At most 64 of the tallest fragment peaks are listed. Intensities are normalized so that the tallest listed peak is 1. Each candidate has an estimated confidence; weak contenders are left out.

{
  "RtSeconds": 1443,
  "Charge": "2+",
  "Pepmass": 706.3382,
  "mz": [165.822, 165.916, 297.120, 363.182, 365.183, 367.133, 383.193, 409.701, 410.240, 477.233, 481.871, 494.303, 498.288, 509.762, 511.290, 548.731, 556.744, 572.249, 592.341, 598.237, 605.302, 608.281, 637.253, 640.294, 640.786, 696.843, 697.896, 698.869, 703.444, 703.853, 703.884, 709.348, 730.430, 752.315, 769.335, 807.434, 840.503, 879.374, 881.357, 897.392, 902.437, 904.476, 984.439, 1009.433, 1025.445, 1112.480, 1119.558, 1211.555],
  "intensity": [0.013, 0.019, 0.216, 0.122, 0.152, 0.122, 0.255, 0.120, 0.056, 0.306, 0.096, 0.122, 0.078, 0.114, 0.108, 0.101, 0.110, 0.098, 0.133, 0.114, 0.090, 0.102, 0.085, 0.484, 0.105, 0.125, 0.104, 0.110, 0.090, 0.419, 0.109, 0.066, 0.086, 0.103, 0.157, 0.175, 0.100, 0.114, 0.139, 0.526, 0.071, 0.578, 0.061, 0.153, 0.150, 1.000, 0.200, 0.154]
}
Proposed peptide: ISVSQQEYNSEK
Confidence in the match: near certain, 99%
Also possible: -
PTMs: none; Formula: C59H94N16O24; Matched intensity: 41%; Neutral mass: 1410.662 Da; Order not shown by the fragments: I1-S2, S10-K12
Ion assignments:
363.182 → y3
477.233 → y4
556.744 → y9²⁺
640.294 → y5
640.786 → y11-H2O²⁺
752.315 → y6-NH3
769.335 → y6
879.374 → y7-H2O
897.392 → y7
1025.445 → y8
1112.480 → y9
1211.555 → y10

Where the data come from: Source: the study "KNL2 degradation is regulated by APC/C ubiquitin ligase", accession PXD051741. Species sampled: Arabidopsis thaliana. Sample conditions: extract: IgG bead affinity purification, in-gel tryptic digest. For digestion, trypsin was used. Mass spectrometer used: maXis.